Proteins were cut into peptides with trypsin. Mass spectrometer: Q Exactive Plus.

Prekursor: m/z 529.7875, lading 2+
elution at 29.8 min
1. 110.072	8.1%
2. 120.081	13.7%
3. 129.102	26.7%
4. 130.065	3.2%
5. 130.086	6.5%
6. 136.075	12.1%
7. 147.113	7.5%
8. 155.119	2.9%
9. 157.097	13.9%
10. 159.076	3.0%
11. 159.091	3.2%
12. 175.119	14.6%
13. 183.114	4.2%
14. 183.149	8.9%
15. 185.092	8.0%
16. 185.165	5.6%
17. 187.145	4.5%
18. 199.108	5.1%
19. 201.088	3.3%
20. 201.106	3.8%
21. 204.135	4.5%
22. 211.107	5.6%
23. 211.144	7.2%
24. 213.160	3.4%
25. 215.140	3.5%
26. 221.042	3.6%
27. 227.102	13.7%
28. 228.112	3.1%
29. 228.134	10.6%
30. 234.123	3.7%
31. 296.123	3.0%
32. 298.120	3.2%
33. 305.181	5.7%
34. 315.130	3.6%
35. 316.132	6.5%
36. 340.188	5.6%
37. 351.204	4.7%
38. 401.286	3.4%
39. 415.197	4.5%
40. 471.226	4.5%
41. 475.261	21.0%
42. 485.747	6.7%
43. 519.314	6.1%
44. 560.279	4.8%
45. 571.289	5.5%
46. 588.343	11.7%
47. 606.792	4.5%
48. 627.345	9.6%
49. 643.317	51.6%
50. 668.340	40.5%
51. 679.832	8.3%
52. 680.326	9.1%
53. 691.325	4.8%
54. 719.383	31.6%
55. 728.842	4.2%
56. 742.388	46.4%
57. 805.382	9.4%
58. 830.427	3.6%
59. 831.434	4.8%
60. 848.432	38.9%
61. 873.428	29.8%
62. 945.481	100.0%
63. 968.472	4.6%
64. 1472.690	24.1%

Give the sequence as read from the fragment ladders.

A precursor at m/z 529.7875 with charge 2+ means a neutral mass of 1057.560 Da.

y series (read from the C-terminus; start 19.018, water plus a proton):
y1 175.119: +156.101 = R
y? 475.261: +300.142 = maybe H + Y, or N + W; order not shown
y? 588.343: +113.082 = L/I
y? 719.383: +131.040 = M
y? 848.432: +129.049 = E
y? 945.481: +97.049 = P
Taking the last y ion from MH+ leaves 113.09 = L/I

From the N-terminus, the b series, with one proton (1.007) as its origin:
b2 211.144: +210.137 = maybe L/I + P; order not shown
b3 340.188: +129.044 = E
b4 471.226: +131.038 = M

Partial sequence: LPEML[gap 300.142]R. Read L as L or I.

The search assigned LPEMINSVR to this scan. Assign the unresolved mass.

NSV weighs 300.143, for the gap of 300.142.
Total: 1057.559 Da calculated, 1057.560 Da from the precursor.

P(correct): 99%
Labelled peaks:
* 175.119 = y1
* 475.261 = y4
* 588.343 = y5
* 719.383 = y6
* 848.432 = y7
* 945.481 = y8
* 211.144 = b2
* 340.188 = b3
* 471.226 = b4
* 830.427 = y7-H2O
* 183.149 = a2